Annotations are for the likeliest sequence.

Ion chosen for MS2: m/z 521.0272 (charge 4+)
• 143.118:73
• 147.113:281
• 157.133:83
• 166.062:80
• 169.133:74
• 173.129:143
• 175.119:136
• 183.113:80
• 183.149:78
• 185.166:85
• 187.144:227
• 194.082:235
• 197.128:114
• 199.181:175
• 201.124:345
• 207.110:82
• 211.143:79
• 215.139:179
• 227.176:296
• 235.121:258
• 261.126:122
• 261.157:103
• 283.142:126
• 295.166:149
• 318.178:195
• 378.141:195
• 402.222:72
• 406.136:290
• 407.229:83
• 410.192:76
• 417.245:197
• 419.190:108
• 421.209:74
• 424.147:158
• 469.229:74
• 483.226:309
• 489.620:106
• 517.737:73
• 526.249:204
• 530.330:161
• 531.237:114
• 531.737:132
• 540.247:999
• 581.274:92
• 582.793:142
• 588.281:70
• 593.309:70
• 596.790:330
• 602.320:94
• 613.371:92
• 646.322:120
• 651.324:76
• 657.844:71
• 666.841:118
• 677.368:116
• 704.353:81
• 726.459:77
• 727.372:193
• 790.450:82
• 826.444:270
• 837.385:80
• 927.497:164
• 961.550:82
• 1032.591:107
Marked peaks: 147.113 y1 +K, 261.157 y2 +N, 318.178 y3 +G, 417.245 y4 +V, 530.330 y5 +L, 677.368 y6 +M(ox), 790.450 y7 +I, 651.324 b5, 837.385 b7 +AD, 483.226 b8++ +Q, 540.247 b9++ +N, 596.790 b10++ +I, 646.322 b11++ +V, 613.371 y6-CH4SO, 704.353 b6-H2O, 410.192 b7-H2O++, 531.237 b9-H2O++, 531.737 b9-NH3++, 588.281 b10-NH3++, 215.139 a2
Top hit: ELRDHADQNIVIM(ox)LVGNK, probability 99%
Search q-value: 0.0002; Protein match: Ras-related protein rab-11.1 (rab-11.1, O01803); Taxon: Caenorhabditis elegans; Residues the ladder does not order: E1-H5, A6-D7

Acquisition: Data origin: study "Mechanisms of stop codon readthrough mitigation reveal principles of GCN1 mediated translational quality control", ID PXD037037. The study's record names Caenorhabditis elegans and Homo sapiens. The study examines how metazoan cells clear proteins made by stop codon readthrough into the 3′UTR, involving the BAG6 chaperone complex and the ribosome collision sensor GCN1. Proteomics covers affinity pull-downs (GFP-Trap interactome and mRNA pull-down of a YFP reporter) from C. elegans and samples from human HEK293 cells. The digestion used trypsin. Instrument: Q Exactive HF; fragmentation: HCD.